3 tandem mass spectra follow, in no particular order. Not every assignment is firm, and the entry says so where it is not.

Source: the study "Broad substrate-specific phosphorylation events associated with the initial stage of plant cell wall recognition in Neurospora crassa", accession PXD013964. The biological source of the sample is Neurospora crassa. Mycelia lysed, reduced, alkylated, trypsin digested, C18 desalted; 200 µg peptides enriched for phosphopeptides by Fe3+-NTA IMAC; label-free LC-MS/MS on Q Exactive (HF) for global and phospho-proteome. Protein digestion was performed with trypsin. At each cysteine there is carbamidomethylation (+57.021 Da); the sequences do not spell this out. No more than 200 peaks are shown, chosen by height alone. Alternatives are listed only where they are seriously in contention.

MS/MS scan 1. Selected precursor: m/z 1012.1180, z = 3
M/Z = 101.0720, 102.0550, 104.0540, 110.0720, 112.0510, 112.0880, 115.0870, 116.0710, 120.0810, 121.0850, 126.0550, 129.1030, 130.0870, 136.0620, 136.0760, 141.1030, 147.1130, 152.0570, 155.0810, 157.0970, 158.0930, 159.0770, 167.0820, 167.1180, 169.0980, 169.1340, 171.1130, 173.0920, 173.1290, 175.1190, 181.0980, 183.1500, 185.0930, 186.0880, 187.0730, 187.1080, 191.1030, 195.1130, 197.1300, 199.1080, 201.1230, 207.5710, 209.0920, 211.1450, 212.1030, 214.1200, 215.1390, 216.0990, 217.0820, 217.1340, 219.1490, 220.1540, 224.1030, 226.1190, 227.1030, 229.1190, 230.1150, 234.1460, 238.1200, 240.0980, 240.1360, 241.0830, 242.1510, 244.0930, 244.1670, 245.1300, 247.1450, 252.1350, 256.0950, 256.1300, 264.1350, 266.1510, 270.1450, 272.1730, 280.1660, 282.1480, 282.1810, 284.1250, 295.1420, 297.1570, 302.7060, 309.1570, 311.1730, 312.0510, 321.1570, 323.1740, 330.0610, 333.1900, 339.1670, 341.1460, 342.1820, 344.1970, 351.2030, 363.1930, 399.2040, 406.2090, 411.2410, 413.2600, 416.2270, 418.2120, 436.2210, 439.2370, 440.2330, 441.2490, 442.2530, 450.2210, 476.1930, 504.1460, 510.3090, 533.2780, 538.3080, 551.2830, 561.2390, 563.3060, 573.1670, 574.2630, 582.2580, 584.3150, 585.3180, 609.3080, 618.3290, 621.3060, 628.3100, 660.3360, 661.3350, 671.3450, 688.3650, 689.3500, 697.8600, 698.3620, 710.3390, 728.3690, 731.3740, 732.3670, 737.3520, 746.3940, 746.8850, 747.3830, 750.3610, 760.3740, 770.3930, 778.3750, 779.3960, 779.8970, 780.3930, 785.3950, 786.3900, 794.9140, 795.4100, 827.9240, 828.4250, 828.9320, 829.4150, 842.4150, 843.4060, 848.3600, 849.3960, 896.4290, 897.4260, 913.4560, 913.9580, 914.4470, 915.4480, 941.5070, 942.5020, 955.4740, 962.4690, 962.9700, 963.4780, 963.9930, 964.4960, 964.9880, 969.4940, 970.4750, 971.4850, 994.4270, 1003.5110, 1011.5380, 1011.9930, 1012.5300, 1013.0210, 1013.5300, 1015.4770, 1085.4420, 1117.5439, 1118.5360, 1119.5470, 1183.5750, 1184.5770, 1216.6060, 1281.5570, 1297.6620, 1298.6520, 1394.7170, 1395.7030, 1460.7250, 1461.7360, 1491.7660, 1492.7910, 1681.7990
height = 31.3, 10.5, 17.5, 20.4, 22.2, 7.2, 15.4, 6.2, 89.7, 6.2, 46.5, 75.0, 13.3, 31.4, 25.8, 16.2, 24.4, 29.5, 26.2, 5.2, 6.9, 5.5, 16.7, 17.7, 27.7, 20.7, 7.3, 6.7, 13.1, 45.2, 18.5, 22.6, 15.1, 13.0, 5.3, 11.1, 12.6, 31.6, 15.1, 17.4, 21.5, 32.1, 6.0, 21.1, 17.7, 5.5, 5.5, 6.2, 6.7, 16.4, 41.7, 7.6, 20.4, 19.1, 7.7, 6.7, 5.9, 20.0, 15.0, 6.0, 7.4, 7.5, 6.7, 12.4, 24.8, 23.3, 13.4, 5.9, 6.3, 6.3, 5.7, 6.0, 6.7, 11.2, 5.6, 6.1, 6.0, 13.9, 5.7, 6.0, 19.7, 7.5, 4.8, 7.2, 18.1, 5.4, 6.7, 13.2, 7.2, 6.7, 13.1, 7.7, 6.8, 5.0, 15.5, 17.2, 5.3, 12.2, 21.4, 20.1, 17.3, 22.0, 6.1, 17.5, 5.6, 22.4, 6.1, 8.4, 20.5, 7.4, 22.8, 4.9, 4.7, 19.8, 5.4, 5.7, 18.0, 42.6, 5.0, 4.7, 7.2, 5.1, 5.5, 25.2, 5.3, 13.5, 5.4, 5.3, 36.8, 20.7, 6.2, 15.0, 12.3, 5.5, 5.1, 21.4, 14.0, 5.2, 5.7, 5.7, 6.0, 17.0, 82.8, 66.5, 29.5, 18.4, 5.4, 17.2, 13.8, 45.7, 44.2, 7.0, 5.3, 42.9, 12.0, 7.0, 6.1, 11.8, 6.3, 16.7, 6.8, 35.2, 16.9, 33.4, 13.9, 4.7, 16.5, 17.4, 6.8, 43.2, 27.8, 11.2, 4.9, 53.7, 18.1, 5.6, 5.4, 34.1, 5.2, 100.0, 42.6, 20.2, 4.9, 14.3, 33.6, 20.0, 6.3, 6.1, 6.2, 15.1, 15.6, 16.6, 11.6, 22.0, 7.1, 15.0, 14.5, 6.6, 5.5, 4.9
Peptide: APS[+79.9663]PAPGEGTGT[+79.9663]PVPPPFVFGAGGGSPAPSGR picked at isotope +1
Confidence: moderate
Other contenders: APS[+79.9663]PAPGEGT[+79.9663]GTPVPPPFVFGAGGGSPAPSGR picked at isotope +1, very weak
These differ only in where the modification sits.
Protein's organism: Neurospora crassa
Fragment ions, assuming the first:
175.12 y1
416.23 y4
584.32 y6
671.35 y7
728.37 y8
785.40 y9
842.42 y10
913.46 y11
970.48 y12
1117.54 y13
1216.61 y14
1460.73 y16
779.40 y17^2
827.92 y18^2
169.10 b2
158.09 y1-NH3
399.20 y4-NH3
896.43 y11-NH3
770.39 y17-H2O^2
238.12 b3-H3PO4
406.21 b5-H3PO4
1085.44 b12-H3PO4
1281.56 b14-H3PO4
141.10 a2
186.09 int(GAG)
216.10 int(GTG)
226.12 int(APG)
244.09 int(GEG)
256.13 int(SPA)
266.15 int(PAP)
284.13 int(PGE)
323.17 int(PAPG)
341.15 int(PGEG)
342.18 int(PPF)
344.20 int(PFV)
439.24 int(PPPF)
441.25 int(PPFV)
538.31 int(PPPFV)
102.06 imm. E
112.09 imm. R-NH3
120.08 imm. F
121.09 imm. F 13C
442.25 int(PPFV) 13C
585.32 y6 13C
779.90 y17^2 13C
780.39 y17^2 13C2
828.43 y18^2 13C
828.93 y18^2 13C2
897.43 y11-NH3 13C
971.49 y12 13C
1461.74 y16 13C

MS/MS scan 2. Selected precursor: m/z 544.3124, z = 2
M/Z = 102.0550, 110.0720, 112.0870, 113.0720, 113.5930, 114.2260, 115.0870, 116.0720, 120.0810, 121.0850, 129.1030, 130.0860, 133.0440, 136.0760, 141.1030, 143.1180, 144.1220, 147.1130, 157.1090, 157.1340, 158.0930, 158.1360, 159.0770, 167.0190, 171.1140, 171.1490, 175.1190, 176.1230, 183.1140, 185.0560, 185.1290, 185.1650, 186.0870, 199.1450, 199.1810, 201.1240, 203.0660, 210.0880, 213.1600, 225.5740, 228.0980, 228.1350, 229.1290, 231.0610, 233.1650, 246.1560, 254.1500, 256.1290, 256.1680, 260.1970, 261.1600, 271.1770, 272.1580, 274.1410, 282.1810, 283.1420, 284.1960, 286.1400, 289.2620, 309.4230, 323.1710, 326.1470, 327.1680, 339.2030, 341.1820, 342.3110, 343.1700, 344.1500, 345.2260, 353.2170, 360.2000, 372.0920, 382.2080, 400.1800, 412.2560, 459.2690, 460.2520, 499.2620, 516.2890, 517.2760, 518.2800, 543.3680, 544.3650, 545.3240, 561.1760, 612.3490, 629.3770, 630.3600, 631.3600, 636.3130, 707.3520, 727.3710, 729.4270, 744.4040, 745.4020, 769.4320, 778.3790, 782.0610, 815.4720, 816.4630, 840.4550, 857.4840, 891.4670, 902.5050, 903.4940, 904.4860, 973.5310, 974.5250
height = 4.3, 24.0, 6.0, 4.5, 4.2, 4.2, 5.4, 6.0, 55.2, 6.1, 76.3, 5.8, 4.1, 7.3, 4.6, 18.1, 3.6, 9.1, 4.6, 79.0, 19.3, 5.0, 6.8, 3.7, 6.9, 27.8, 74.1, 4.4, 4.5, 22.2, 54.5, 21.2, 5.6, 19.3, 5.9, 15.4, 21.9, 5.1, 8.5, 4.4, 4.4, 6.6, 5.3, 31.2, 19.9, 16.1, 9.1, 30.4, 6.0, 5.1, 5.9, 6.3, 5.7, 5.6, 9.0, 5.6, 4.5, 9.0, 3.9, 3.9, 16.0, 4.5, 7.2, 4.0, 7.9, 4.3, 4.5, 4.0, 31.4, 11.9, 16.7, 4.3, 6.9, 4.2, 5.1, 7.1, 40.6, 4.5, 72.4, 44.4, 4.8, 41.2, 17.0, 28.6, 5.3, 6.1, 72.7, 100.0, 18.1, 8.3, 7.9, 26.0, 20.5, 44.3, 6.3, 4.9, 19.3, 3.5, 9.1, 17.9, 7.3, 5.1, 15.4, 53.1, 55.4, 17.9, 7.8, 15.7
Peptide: unassigned

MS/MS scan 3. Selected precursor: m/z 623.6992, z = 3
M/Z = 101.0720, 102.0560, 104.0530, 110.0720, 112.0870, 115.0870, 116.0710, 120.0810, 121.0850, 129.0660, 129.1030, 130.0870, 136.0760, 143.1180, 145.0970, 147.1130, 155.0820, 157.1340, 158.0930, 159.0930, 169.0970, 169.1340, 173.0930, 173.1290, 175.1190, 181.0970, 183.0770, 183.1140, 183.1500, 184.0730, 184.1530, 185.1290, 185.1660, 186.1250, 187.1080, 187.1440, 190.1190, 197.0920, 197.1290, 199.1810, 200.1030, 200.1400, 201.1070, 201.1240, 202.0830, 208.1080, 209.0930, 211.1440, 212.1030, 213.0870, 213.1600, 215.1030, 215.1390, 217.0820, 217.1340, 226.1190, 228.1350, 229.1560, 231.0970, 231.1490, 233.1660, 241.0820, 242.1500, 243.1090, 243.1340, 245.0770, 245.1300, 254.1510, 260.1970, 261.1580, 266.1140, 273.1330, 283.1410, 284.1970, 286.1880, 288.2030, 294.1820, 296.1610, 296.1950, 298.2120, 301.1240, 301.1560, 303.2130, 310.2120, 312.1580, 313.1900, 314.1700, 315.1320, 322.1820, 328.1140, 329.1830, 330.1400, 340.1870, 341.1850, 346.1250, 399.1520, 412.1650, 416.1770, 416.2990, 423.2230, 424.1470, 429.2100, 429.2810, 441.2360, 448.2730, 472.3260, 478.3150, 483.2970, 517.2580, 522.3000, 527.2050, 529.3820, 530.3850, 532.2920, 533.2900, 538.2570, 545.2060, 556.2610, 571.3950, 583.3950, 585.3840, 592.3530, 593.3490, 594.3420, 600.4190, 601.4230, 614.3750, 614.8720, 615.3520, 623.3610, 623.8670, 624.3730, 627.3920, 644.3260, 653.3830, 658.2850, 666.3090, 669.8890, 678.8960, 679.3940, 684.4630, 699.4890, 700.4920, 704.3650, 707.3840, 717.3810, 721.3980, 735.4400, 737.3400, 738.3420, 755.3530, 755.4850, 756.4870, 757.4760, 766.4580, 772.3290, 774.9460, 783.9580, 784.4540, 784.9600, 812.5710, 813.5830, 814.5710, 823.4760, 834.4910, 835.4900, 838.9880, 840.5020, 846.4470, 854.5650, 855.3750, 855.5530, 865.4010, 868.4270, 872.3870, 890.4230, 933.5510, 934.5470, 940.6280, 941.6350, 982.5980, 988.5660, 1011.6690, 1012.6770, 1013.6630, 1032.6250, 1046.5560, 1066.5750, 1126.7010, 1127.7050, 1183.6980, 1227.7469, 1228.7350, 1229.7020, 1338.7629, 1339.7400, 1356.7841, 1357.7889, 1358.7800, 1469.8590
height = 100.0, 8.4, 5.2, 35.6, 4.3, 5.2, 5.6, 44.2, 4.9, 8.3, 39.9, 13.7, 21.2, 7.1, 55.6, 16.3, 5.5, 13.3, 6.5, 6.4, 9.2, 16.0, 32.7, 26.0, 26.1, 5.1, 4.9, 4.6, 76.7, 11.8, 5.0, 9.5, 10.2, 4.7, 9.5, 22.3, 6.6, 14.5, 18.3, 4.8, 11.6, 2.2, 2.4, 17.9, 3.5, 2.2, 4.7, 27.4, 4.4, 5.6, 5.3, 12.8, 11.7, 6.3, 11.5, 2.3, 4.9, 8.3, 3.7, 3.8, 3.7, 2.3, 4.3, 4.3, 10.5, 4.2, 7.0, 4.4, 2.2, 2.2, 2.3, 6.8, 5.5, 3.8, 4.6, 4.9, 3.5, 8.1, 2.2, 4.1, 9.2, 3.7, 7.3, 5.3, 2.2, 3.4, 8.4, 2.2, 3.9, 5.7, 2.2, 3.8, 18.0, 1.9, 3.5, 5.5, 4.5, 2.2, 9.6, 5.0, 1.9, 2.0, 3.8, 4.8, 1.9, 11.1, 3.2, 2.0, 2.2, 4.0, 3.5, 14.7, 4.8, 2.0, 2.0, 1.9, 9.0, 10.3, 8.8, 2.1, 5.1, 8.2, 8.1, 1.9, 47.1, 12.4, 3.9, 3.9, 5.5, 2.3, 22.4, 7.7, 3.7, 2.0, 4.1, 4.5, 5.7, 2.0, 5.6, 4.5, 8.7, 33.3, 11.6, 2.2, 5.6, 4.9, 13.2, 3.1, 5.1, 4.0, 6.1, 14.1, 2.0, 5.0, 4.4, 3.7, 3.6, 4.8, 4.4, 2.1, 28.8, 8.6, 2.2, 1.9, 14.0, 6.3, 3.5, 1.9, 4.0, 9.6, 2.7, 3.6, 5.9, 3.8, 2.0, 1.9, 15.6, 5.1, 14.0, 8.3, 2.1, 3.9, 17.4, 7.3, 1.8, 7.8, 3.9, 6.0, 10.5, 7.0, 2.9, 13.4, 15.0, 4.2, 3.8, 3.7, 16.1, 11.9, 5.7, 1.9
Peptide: TAQPIETDAQLVALLRK picked at isotope +2
Confidence: very strong
PTMs: none
Intensity explained: 38%
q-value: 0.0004
Protein's organism: Neurospora crassa
Fragment ions:
147.11 y1
303.21 y2
416.30 y3
529.38 y4
600.42 y5
699.49 y6
812.57 y7
940.63 y8
1011.67 y9
1126.70 y10
1227.75 y11
614.38 y11^2
1356.78 y12
678.90 y12^2
1469.86 y13
735.44 y13^2
783.96 y14^2
173.09 b2
129.10 y1-H2O
130.09 y1-NH3
286.19 y2-NH3
200.14 y3-NH3^2
583.40 y5-NH3
1338.76 y12-H2O
669.89 y12-H2O^2
838.99 y15-H2O^2
155.08 b2-H2O
283.14 b3-H2O
145.10 a2
284.20 int(LVA)
298.21 int(ALL)
315.13 int(DAQ)
328.11 int(ETD-H2O)
340.19 int(PIE)
346.13 int(ETD)
416.18 int(TDAQ)
441.24 int(PIET)
556.26 int(PIETD)
101.07 imm. Q
102.06 imm. E
112.09 imm. R-NH3
530.39 y4 13C
601.42 y5 13C
614.87 y11^2 13C
679.39 y12^2 13C
700.49 y6 13C
784.45 y14^2 13C
784.96 y14^2 13C2
941.64 y8 13C
1012.68 y9 13C
1127.71 y10 13C
1357.79 y12 13C